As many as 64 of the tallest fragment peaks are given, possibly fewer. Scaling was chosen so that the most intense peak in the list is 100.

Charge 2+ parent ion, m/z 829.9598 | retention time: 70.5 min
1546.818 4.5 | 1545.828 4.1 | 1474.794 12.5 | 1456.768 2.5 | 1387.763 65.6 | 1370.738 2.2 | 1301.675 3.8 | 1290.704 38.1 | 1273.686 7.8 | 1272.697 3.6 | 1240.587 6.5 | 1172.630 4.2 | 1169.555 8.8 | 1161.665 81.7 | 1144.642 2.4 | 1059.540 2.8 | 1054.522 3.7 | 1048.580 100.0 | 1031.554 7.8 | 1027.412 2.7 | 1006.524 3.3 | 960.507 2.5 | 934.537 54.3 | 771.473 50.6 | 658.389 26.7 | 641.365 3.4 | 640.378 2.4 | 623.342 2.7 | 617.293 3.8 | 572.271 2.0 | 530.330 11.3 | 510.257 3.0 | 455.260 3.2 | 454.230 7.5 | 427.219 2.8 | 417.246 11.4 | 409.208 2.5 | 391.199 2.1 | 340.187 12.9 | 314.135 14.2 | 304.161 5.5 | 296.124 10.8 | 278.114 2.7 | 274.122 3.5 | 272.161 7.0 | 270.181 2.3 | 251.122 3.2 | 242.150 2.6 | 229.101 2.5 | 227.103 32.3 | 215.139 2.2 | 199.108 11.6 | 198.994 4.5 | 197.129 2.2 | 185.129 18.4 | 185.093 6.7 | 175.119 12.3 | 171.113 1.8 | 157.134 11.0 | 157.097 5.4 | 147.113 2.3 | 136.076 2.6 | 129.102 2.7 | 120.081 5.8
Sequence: IASPELNYLQLLER
Confidence: confident
Mods: none; Molecular formula: C75H123N19O23; Mass error: +0.7 ppm; Explained intensity: 88%; Neutral mass: 1657.905 Da; Residues whose order the peaks leave open: none
Assignments: [(175.119, "y1"), (304.161, "y2"), (417.246, "y3"), (530.330, "y4"), (658.389, "y5"), (771.473, "y6"), (934.537, "y7"), (1048.580, "y8"), (1161.665, "y9"), (1290.704, "y10"), (1387.763, "y11"), (1474.794, "y12"), (1545.828, "y13"), (185.129, "b2"), (272.161, "b3"), (640.378, "y5-H2O"), (641.365, "y5-NH3"), (1031.554, "y8-NH3"), (1144.642, "y9-NH3"), (1272.697, "y10-H2O"), (1273.686, "y10-NH3"), (1370.738, "y11-NH3"), (157.134, "a2"), (157.097, "SP-CO internal"), (185.093, "SP internal"), (199.108, "PE-CO internal"), (227.103, "PE internal"), (242.150, "LQ internal"), (278.114, "NY internal"), (296.124, "SPE-H2O internal"), (314.135, "SPE internal"), (340.187, "PEL internal"), (391.199, "LNY internal"), (427.219, "SPEL internal"), (454.230, "PELN internal"), (617.293, "PELNY internal"), (136.076, "imm. Y"), (1546.818, "y13 isotope")]
Likely also present: AAMFADGSWTLDTFK, charge 2, m/z 830.89; its peaks: y1 147.113, b3 274.122, y4 510.257, y5 623.342, y9 1054.522, y10 1169.555, y11 1240.587

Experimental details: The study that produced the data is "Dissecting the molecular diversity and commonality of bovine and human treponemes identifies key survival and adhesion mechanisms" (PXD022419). Protease used: trypsin. Measured on Q Exactive.